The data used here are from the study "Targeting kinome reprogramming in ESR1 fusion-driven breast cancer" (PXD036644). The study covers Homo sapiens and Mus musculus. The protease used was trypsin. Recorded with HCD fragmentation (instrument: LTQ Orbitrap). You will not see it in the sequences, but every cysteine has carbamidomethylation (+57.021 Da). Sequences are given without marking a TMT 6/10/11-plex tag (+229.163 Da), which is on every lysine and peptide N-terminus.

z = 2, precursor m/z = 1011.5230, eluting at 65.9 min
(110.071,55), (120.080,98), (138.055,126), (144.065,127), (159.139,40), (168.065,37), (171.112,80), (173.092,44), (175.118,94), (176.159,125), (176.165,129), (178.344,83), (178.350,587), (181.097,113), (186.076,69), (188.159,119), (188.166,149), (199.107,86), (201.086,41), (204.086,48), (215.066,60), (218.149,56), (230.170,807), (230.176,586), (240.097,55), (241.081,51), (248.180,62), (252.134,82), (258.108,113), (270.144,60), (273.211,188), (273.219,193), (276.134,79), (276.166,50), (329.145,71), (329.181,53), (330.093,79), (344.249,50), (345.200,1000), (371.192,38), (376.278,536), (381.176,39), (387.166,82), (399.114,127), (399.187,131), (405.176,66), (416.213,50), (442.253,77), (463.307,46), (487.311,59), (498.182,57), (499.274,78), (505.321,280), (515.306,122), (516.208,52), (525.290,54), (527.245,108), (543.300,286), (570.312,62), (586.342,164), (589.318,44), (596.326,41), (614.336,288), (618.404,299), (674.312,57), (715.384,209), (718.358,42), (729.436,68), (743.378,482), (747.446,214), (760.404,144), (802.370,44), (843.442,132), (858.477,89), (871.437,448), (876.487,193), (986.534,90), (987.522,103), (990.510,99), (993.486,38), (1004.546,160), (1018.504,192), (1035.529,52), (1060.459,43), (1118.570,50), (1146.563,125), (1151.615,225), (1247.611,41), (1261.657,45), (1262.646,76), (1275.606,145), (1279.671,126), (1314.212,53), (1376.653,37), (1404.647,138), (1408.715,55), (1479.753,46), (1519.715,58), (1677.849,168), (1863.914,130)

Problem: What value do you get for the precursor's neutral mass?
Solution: A neutral mass of 2021.031 Da follows from (m/z − 1.00728) × 2.

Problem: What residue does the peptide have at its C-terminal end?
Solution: K, lysine.

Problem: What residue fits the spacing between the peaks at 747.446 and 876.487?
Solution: Spacing 129.041 -> glutamate (E), residue mass 129.043.

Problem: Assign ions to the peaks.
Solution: 376.278 [y1 +K]; 505.321 [y2 +E]; 618.404 [y3 +L]; 747.446 [y4 +E]; 876.487 [y5 +E]; 1004.546 [y6 +Q]; 1151.615 [y7 +F]; 1279.671 [y8 +Q]; 1408.715 [y9 +E]; 1479.753 [y10 +A]; 1677.849 [y12 +PT]; 345.200 [b1 +D]; 442.253 [b2 +P]; 543.300 [b3 +T]; 614.336 [b4 +A]; 743.378 [b5 +E]; 871.437 [b6 +Q]; 1018.504 [b7 +F]; 1146.563 [b8 +Q]; 1275.606 [b9 +E]; 1404.647 [b10 +E]; 487.311 [y2-H2O]; 729.436 [y4-H2O]; 858.477 [y5-H2O]; 986.534 [y6-H2O]; 987.522 [y6-NH3]; 1261.657 [y8-H2O]; 1262.646 [y8-NH3]; 525.290 [b3-H2O]; 596.326 [b4-H2O]; 515.306 [a3]; 586.342 [a4]; 715.384 [a5]; 843.442 [a6]; 990.510 [a7]; 1118.570 [a8]; 1247.611 [a9]; 1376.653 [a10]; 171.112 [int. PT-CO]; 173.092 [int. TA]; 181.097 [int. PT-H2O]; 199.107 [int. PT]; 201.086 [int. AE]; 240.097 [int. EQ-H2O]; 252.134 [int. PTA-H2O]; 258.108 [int. EQ]; 270.144 [int. PTA]; 276.134 [int. QF]; 329.145 [int. AEQ]; 387.166 [int. EQF-H2O]; 399.187 [int. PTAE]; 405.176 [int. EQF]; 527.245 [int. PTAEQ]; 674.312 [int. PTAEQF]; 120.080 [Imm-F]; 230.170 [whole tag]

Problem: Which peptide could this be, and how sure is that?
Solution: DPTAEQFQEELEK (firm, 99%)

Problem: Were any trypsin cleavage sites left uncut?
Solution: No site was missed.

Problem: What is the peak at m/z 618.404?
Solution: m/z: 618.404 | Ion: y3 | Description: the last 3 residues (LEK), charge 1+